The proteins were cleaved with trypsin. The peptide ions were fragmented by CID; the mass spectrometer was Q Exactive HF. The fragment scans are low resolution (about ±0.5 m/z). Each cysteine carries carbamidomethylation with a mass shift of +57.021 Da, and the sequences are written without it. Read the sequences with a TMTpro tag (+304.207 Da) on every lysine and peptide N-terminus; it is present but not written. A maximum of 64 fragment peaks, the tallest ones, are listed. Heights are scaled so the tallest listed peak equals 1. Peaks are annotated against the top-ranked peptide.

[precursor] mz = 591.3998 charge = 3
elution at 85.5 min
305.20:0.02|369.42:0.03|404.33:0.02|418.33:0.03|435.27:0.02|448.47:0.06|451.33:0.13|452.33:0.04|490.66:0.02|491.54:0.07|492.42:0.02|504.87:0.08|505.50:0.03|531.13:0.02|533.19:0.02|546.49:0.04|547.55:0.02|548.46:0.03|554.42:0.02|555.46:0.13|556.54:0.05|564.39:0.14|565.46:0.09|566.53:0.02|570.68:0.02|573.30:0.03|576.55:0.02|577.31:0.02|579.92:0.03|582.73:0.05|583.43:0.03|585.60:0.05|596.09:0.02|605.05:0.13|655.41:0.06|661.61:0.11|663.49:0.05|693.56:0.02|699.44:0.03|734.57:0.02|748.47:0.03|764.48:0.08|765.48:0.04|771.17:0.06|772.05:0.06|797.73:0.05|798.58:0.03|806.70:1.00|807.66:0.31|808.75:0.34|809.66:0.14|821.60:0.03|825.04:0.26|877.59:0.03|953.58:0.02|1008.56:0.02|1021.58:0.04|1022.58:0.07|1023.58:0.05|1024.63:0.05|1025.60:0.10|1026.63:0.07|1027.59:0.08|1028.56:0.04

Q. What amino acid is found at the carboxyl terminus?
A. Lysine, symbol K.

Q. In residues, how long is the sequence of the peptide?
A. Residues: 8.

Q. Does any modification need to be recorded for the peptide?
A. No.

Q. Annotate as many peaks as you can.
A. y1+ 451.33 | y2+ 564.39 | y3+ 663.49 | y4+ 764.48 | b4+ 1008.56 | b5++ 555.46 | b6++ 605.05 | b7++ 661.61 | y1+ 13C 452.33 | y4+ 13C 765.48

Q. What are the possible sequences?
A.
1. KGTLTVLK, very strong

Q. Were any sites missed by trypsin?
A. 1 missed: after K1.